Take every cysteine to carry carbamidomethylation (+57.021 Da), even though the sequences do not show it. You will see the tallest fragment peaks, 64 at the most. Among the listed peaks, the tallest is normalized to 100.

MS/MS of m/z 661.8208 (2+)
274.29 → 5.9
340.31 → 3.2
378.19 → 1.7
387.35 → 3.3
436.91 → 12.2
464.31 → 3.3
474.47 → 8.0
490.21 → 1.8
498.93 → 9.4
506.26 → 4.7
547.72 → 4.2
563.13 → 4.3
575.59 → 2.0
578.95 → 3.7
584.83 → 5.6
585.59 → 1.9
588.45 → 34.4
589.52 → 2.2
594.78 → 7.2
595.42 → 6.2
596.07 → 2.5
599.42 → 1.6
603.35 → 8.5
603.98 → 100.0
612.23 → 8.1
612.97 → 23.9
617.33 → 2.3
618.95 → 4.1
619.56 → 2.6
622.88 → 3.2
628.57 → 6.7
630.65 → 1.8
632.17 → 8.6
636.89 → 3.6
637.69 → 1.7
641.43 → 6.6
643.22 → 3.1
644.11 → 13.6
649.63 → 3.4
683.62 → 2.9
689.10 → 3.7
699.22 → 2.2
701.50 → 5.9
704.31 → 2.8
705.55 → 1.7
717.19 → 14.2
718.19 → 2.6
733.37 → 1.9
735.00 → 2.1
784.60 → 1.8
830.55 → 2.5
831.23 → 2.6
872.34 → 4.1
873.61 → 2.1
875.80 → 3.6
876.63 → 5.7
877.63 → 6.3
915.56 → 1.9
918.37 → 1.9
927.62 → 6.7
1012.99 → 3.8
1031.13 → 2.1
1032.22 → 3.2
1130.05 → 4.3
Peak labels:
ion	m/z
y2	274.29
b3-H2O	378.19
y3	387.35
y8²⁺	464.31
y4	474.47
y9-H3PO4²⁺	498.93
y5	588.45
y5 13C	589.52
parent-H3PO4²⁺	612.97
y6	701.50
y7	830.55
y8	927.62
Interpretation: EVS[+79.9663]PEINSLVR
Match confidence: 99%
Lower-ranked matches: none close
Mods: phosphorylation on S3 | Molecular formula: C53H92N15O22P | Precursor mass error: -0.6 ppm | Precursor neutral mass: 1321.627 Da

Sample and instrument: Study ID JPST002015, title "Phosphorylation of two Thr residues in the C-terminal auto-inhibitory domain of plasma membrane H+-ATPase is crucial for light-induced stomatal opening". The material is from Arabidopsis thaliana. Sample conditions: material: guard cell protoplasts; extract: phosphopeptides (HAMMOC enrichment). Protease used: trypsin. Tandem mass spectra were obtained on LTQ Orbitrap. Low-resolution MS/MS; allow 0.5 m/z on fragment masses.